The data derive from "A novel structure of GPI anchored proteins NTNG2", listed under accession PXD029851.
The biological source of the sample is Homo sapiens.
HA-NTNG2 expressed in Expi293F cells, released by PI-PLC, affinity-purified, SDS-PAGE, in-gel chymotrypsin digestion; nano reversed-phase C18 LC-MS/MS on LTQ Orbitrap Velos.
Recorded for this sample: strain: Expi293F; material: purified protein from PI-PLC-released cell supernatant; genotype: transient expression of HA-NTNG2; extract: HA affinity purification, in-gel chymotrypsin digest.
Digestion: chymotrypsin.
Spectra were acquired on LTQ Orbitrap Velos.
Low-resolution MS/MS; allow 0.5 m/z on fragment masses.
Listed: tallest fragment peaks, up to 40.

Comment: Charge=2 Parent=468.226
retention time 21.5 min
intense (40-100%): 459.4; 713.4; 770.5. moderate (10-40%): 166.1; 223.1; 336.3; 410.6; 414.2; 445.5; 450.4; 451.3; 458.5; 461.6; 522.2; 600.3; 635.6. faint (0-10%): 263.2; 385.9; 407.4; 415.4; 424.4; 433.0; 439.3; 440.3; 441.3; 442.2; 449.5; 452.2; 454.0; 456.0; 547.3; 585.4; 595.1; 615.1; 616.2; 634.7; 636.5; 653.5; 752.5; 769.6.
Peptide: VQGEDALGF (99%)
Modified residues: none
Theoretical neutral mass: 934.4396 Da
Intensity explained: 56%
Precursor neutral mass: 934.437 Da
Specificity: one end was not made by the enzyme
Peak labels:
mz,ion
166.1,y1
223.1,y2
336.3,y3
407.4,y4
522.2,y5
414.2,b4
600.3,b6
713.4,b7
770.5,b8
752.5,b8-H2O
459.4,parent-H2O++